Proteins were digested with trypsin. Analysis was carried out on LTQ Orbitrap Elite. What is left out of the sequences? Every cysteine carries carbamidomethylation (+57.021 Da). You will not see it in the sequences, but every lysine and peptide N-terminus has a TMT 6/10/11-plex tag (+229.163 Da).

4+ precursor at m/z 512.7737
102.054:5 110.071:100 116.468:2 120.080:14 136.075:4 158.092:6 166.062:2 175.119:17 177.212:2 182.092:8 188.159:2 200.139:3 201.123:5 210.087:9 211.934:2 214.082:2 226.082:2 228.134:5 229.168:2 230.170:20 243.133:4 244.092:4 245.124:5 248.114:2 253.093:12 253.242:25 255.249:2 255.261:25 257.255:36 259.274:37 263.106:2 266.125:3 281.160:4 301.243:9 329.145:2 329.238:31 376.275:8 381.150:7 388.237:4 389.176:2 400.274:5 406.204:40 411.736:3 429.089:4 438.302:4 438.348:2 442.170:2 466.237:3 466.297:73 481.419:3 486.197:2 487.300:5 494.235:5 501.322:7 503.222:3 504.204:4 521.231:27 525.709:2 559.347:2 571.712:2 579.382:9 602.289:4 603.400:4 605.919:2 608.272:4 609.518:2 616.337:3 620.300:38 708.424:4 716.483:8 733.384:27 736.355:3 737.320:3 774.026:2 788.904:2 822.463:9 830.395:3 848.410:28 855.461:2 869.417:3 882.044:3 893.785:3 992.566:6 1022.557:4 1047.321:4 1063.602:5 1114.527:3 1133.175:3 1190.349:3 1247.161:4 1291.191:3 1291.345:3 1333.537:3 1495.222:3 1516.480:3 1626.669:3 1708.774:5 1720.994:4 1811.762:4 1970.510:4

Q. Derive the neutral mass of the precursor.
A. 2047.066 Da. Working: subtract the proton mass 1.00728 from the m/z, then multiply by 4.

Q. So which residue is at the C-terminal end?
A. Arginine, written R.

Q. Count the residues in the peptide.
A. Length: 17 residues.

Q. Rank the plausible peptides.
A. VHLENLGAHDIVDGSSR
P(correct): 99%
Also possible: none close

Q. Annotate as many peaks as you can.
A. 102.05 = E immonium, 110.07 = H immonium, 158.09 = y1-NH3, 175.12 = y1, 200.14 = internal-NL-CO, 226.08 = internal-EN-H2O, 228.13 = internal-NL, 230.17 = tag ion, 243.13 = internal-LE, 244.09 = internal-EN, 245.12 = y2-NH3, 253.09 = internal-HD, 266.13 = internal-GAH, 301.24 = a1, 329.24 = b1, 381.15 = internal-GAHD, 389.18 = y4-NH3, 406.20 = y4, 411.74 = b5++, 438.30 = a2, 466.30 = b2, 494.24 = internal-HLEN, 503.22 = y5-H2O, 504.20 = y5-NH3, 521.23 = y5, 579.38 = b3, 602.29 = y6-H2O, 620.30 = y6, 708.42 = b4, 733.38 = y7, 822.46 = b5, 830.40 = y8-H2O, 848.41 = y8, 992.57 = b7, 1063.60 = b8

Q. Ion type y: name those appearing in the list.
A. y1, y4, y5, y6, y7 and y8.

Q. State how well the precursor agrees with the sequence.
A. That is an error of +0.4 ppm, since the calculated m/z is 512.7735.

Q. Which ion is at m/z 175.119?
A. m/z 175.119 is assigned as y1, that is, the last residue (R), charge 1+.